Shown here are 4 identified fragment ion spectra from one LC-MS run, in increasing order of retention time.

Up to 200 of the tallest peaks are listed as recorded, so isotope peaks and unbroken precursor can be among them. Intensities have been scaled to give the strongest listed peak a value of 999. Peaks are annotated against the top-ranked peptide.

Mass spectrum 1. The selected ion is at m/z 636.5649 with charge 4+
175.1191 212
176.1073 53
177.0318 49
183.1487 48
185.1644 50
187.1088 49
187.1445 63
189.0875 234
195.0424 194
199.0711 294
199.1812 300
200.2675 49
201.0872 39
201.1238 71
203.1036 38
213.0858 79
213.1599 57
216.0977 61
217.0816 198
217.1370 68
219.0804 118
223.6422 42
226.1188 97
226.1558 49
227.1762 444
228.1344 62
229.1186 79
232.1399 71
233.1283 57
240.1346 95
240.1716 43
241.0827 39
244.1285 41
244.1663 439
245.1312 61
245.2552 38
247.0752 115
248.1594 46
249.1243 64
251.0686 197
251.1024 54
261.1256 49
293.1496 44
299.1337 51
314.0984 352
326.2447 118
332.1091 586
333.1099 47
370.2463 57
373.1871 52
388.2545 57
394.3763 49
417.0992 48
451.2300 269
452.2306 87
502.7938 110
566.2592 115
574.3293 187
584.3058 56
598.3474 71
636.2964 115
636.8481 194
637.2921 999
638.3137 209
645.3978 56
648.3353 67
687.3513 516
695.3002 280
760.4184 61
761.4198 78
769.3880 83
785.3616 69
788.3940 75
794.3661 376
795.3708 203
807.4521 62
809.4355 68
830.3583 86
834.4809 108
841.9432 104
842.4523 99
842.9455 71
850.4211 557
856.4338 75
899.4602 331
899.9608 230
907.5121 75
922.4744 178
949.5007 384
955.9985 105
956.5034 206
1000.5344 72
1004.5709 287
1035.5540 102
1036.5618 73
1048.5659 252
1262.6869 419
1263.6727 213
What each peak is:
175.1191: y1 +R
451.2300: y3 +FE
226.1188: y3^2
566.2592: y4 +D
695.3002: y5 +E
794.3661: y6 +V
922.4744: y7 +K
1035.5540: y8 +L
1262.6869: y11 +GGI
760.4184: y13^2 +EK
841.9432: y14^2 +Y
899.4602: y15^2 +D
955.9985: y16^2 +I
228.1344: internal GGI
314.0984: internal DTD-H2O
332.1091: internal DTD
333.1099: internal DTD isotope
452.2306: y3 isotope
795.3708: y6 isotope
842.4523: y14^2 isotope
899.9608: y15^2 isotope
956.5034: y16^2 isotope
1036.5618: y8 isotope
Leading candidate: AVDTDMIDYEKGGILKVEDFER (prob. 99%)
Modified residues: none
Formula: C111H175N27O39S
Error: +1.7 ppm
Matched intensity: 32%
Observed mass: 2542.230 Da
Order not fixed by the main ion series: A1-M6, E10-K11, G12-I14, F20-E21

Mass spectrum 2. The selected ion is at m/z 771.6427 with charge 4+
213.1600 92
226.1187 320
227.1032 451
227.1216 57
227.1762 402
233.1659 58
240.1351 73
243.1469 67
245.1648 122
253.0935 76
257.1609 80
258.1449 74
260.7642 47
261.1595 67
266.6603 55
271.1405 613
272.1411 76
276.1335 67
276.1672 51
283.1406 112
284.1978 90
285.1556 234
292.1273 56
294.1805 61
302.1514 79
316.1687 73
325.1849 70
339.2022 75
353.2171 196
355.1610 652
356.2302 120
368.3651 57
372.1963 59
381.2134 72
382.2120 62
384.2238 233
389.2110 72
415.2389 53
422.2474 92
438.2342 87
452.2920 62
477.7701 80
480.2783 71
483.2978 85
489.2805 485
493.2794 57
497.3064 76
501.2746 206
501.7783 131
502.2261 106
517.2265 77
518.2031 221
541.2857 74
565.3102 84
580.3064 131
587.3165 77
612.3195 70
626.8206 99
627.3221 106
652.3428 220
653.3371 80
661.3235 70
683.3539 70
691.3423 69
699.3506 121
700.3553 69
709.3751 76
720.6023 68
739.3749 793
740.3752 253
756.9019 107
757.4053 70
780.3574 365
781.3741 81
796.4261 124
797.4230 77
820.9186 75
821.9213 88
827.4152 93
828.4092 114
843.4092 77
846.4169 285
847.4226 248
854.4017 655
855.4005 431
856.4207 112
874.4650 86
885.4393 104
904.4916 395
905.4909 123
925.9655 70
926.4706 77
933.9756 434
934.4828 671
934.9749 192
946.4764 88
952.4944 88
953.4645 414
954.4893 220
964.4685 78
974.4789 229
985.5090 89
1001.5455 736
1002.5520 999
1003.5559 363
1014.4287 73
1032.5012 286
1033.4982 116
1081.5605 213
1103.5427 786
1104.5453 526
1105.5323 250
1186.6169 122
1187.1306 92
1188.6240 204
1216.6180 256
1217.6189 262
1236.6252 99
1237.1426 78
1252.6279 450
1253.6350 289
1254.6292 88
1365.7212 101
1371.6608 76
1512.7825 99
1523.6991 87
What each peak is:
489.2805: y5
652.3428: y6 +Y
739.3749: y7 +S
854.4017: y8 +D
953.4645: y9 +V
1081.5605: y10 +K
541.2857: y10^2
1252.6279: y12 +GN
626.8206: y12^2
1365.7212: y13 +L
683.3539: y13^2
1512.7825: y14 +F
756.9019: y14^2
820.9186: y15^2 +Q
885.4393: y16^2 +E
933.9756: y17^2 +P
261.1595: b2 +FL
612.3195: b5 +VHD
699.3506: b6 +S
846.4169: b7 +F
1032.5012: b8 +W
1103.5427: b9 +A
1216.6180: b10 +L
415.2389: y4-NH3
243.1469: b2-H2O
828.4092: b7-H2O
233.1659: a2
1188.6240: a10
240.1351: internal GSL-H2O
258.1449: internal GSL
285.1556: internal LGN
355.1610: internal PEQ
627.3221: y12^2 isotope
700.3553: b6 isotope
740.3752: y7 isotope
757.4053: y14^2 isotope
847.4226: b7 isotope
855.4005: y8 isotope
934.4828: y17^2 isotope
1033.4982: b8 isotope
1104.5453: b9 isotope
1217.6189: b10 isotope
1253.6350: y12 isotope
1254.6292: y12 2nd isotope
Leading candidate: FLVHDSFWALPEQFLGNKVDSYGGSLR selected as M+1 (prob. 90%)
Modified residues: none
Formula: C144H208N36O40
Matched intensity: 48%
Observed mass: 3082.542 Da (M+1 peak)
Order not fixed by the main ion series: F1-L2, V3-D5, G16-N17, G23-R27

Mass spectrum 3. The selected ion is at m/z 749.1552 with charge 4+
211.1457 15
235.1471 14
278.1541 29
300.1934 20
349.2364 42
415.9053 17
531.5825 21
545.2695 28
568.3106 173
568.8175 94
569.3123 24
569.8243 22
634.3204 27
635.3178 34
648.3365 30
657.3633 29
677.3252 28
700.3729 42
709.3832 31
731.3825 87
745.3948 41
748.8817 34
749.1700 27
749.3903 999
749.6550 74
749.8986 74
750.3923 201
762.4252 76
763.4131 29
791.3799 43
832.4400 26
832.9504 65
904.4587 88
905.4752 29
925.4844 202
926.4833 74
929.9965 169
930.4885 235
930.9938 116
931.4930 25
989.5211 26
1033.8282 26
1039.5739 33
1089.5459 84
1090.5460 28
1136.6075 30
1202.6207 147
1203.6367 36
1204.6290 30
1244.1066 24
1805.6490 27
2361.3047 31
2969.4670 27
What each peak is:
278.1541: y2 +MK
634.3204: y5 +ENI
762.4252: y6 +K
925.4844: y7 +Y
568.3106: y9^2 +PI
832.4400: y14^2
791.3799: b7
904.4587: b8 +L
1089.5459: b10 +NA
545.2695: b10^2
1202.6207: b11 +L
709.3832: b13^2 +KS
929.9965: b17^2
745.3948: y6-NH3
700.3729: b13-H2O^2
211.1457: internal PI
300.1934: internal SVI
568.8175: y9^2 isotope
926.4833: y7 isotope
1090.5460: b10 isotope
Leading candidate: TMSSRDLLNALKSVINDPIYKENIMK (prob. 90%)
Modified residues: none
Formula: C130H221N35O41S2
Error: +6.4 ppm
Matched intensity: 36%
Observed mass: 2992.592 Da
Order not fixed by the main ion series: T1-L7, N9-A10, V14-D17, P18-I19, E22-I24, M25-K26

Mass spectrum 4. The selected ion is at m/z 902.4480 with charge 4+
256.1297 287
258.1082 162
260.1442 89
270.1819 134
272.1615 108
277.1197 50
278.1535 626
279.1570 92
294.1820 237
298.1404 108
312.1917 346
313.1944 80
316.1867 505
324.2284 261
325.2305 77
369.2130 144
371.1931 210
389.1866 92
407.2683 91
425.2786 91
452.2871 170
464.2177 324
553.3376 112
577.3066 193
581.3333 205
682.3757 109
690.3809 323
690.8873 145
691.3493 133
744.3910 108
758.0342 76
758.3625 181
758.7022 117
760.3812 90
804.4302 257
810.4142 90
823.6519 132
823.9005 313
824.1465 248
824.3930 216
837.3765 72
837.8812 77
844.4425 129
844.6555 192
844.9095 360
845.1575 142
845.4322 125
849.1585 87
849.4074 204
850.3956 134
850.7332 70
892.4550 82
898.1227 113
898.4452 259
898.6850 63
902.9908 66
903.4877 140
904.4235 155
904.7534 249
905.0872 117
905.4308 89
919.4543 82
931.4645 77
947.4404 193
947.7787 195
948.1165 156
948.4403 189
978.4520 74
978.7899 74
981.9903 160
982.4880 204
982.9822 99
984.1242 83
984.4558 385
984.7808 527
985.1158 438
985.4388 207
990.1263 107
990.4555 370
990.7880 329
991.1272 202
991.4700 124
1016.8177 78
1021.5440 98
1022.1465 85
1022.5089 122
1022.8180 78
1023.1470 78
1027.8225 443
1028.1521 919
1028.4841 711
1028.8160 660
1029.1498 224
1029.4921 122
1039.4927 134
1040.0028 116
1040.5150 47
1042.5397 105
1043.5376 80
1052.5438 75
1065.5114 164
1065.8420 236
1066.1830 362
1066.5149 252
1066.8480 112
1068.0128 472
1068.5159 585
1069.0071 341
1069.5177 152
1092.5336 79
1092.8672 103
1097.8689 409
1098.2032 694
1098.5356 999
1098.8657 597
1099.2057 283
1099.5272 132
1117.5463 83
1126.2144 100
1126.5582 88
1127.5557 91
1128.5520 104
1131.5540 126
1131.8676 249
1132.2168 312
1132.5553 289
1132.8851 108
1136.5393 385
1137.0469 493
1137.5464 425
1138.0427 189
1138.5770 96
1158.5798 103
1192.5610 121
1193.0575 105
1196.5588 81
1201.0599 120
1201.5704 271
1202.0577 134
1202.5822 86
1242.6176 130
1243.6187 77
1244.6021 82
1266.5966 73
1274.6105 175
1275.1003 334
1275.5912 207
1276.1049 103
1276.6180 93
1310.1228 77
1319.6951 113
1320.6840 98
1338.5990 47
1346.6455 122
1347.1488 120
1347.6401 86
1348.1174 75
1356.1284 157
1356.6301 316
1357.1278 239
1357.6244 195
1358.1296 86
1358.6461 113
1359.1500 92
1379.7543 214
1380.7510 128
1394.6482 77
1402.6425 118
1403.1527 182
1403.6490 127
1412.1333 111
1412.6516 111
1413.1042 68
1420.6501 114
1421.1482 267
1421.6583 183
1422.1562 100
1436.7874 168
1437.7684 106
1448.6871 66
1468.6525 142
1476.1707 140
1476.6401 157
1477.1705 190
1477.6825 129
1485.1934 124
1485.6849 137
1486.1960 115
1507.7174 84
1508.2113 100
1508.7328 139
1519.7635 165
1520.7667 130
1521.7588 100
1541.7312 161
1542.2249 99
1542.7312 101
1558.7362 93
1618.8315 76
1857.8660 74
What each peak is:
278.1535: y2 +MK
464.2177: y4 +GE
577.3066: y5 +L
691.3493: y6 +N
804.4302: y7 +L
919.4543: y8 +D
1319.6951: y11 +MLR
1519.7635: y13 +AE
760.3812: y13^2
1618.8315: y14 +V
931.4645: y16^2 +NE
981.9903: y17^2 +T
1039.4927: y18^2 +D
1068.0128: y19^2 +G
1136.5393: y20^2 +H
758.0342: y20^3
1201.0599: y21^2 +E
1274.6105: y22^2 +F
1356.1284: y23^2 +Y
904.4235: y23^3
1420.6501: y24^2 +E
947.4404: y24^3
990.1263: y25^3 +Q
1027.8225: y26^3 +I
1065.5114: y27^3 +I
1097.8689: y28^3 +P
823.6519: y28^4
1131.5540: y29^3 +T
316.1867: b3 +TLT
1266.5966: b22^2
260.1442: y2-H2O
389.1866: y3-H2O
1127.5557: y20-H2O^2
1192.5610: y21-NH3^2
1412.1333: y24-NH3^2
1476.1707: y25-NH3^2
1042.5397: b9-NH3
1201.5704: b21-NH3^2
294.1820: internal LTP-H2O
312.1917: internal LTP
324.2284: internal PII
371.1931: internal IQE
425.2786: internal LTPI
452.2871: internal PIIQ
581.3333: internal PIIQE
744.3910: internal PIIQEY
279.1570: y2 isotope
313.1944: internal LTP isotope
325.2305: internal PII isotope
758.3625: y20^3 isotope
758.7022: y20^3 2nd isotope
823.9005: y28^4 isotope
824.1465: y28^4 2nd isotope
824.3930: y28^4 3rd isotope
904.7534: y23^3 isotope
905.0872: y23^3 2nd isotope
947.7787: y24^3 isotope
948.1165: y24^3 2nd isotope
982.4880: y17^2 isotope
982.9822: y17^2 2nd isotope
1028.1521: y26^3 isotope
1028.4841: y26^3 2nd isotope
1028.8160: y26^3 3rd isotope
1040.0028: y18^2 isotope
1043.5376: b9-NH3 isotope
1065.8420: y27^3 isotope
1066.1830: y27^3 2nd isotope
1066.5149: y27^3 3rd isotope
1068.5159: y19^2 isotope
1098.2032: y28^3 isotope
1098.5356: y28^3 2nd isotope
1098.8657: y28^3 3rd isotope
1137.0469: y20^2 isotope
1137.5464: y20^2 2nd isotope
1138.0427: y20^2 3rd isotope
1193.0575: y21-NH3^2 isotope
1356.6301: y23^2 isotope
1357.1278: y23^2 2nd isotope
1357.6244: y23^2 3rd isotope
1421.1482: y24^2 isotope
1421.6583: y24^2 2nd isotope
1422.1562: y24^2 3rd isotope
1520.7667: y13 isotope
1521.7588: y13 2nd isotope
Leading candidate: TLTPIIQEYFEHGDTNEVAEMLRDLNLGEMK (prob. 99%)
Modified residues: none
Formula: C157H248N40O53S2
Error: +6.8 ppm
Matched intensity: 55%
Observed mass: 3605.763 Da
Order not fixed by the main ion series: T1-L2, N16-E17, A19-E20, M21-L22, G28-E29, M30-K31

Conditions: Material from Homo sapiens was analysed. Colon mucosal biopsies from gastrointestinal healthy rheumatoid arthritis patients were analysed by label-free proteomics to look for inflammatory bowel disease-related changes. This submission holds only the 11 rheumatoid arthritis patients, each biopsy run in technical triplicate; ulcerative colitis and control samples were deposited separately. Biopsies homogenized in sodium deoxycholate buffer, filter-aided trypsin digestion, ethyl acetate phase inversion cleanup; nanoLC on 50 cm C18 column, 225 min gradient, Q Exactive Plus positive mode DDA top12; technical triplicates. Recorded for this sample: material: colon mucosa biopsy; clinical group: rheumatoid arthritis, gastrointestinal healthy; method: label-free LC-MS/MS, Q Exactive Plus, positive DDA. Digestion enzyme: trypsin. Fragmentation type: HCD.